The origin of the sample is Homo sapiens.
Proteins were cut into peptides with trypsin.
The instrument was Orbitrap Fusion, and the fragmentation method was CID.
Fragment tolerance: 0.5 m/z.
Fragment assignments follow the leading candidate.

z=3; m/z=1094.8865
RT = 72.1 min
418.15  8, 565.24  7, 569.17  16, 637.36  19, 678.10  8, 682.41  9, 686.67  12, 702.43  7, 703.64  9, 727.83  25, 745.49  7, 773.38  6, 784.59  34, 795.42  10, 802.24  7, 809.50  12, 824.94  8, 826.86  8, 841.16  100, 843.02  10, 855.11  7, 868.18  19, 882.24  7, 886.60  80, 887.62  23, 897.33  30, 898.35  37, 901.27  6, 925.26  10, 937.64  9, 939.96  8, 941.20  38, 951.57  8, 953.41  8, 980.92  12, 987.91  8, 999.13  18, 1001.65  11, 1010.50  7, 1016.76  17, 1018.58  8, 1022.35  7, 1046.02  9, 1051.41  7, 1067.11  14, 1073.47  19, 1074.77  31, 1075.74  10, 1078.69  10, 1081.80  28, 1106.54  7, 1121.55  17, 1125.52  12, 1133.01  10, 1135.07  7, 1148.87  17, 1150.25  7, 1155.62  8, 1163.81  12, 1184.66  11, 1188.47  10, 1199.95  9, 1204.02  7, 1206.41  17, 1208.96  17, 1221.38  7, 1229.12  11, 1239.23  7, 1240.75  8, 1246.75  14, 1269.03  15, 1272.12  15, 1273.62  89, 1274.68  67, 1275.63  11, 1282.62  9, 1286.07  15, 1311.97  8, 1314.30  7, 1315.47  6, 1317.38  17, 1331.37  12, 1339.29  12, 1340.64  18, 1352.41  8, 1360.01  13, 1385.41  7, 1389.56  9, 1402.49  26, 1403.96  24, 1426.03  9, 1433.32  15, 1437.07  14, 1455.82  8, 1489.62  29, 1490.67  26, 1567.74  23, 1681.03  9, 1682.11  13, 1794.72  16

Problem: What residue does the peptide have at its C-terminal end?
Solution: Arginine, written R.

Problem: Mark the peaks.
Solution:
ion	m/z
y3	418.15
y4	565.24
y10^2	637.36
b5	773.38
b12^2	784.59
y13^2	802.24
y6	809.50
b13^2	841.16
b6	886.60
b6 M+1	887.62
b15^2	941.20
y17^2	1022.35
b9	1240.75
y21-H2O^2	1246.75
y10	1273.62
y10 M+1	1274.68
b22^2	1360.01
y11	1402.49
b23^2	1433.32
y12	1489.62
y12 M+1	1490.67
b12	1567.74
b13	1681.03

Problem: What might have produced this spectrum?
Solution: (+229.16)-VEEVSLPEQVDIIISEPM(+15.99)GYMLFNER
Est. probability: 85%
Competing matches: (+229.16)-VEEVSLPEQVDIIISEPMGYM(+15.99)LFNER (10%)

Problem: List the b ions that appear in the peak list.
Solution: b5, b6, b9, b12, b13, b15, b22 and b23.

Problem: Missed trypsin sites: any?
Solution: Count: 0.

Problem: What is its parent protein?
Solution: Histone-arginine methyltransferase CARM1 (CARM1, Q86X55), residues 242 to 267.